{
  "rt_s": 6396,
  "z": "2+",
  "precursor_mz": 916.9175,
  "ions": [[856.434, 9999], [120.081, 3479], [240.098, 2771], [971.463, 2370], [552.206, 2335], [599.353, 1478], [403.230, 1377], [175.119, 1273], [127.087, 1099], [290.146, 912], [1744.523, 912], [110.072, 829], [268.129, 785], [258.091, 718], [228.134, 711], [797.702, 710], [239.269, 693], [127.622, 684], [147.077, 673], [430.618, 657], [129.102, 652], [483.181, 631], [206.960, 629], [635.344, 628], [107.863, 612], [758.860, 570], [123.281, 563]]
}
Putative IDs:
#1 QQADGSFQDPC(+57.02)PVLDR, probable
Modified residues: carbamidomethylation on C11
Formula: C76H117N23O28S
Explained intensity: 65%
Bonds covered: 6 of 15
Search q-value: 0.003
Protein match: Complement C4-A (C4A, P0C0L4)
Peptide ends: one end was not made by the enzyme
Order not fixed by the main ion series: Q1-Q8, P10-C11, P12-V13
Identified fragments:
mz,ion
120.081,Imm-F
175.119,y1
240.098,b2-NH3
258.091,int(PC(+57.02))
290.146,y2
403.230,y3
483.181,b5-NH3
599.353,y5
856.434,y7
971.463,y8

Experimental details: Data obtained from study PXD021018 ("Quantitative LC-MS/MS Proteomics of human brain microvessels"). Sample: Homo sapiens. Sample conditions: material: brain microvessels; extract: tryptic peptides (FASP). Proteins were digested with trypsin. Instrument: Q Exactive HF, HCD.